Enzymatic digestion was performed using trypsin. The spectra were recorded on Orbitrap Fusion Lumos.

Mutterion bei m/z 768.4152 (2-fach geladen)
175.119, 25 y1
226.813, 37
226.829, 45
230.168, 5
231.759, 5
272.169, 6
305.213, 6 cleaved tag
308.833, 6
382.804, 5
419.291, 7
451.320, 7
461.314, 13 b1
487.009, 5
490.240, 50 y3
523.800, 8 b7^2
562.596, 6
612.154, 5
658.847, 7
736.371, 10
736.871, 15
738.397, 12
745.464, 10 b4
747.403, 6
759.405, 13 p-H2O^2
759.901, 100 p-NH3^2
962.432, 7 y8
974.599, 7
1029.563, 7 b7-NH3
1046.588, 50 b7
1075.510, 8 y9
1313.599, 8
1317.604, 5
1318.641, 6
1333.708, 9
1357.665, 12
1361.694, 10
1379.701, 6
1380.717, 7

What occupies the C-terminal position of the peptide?
R (arginine).

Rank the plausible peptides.
(+304.21)-RLGNSVDWER
Probability correct: 98%

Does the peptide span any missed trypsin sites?
missed=1; after R1.

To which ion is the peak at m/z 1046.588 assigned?
m/z 1046.588: b7, the first 7 residues (RLGNSVD), charge 1+.

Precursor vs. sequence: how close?
The m/z should be 768.4161 in theory, so the error is -1.2 ppm.

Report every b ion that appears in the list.
b1, b4 and b7.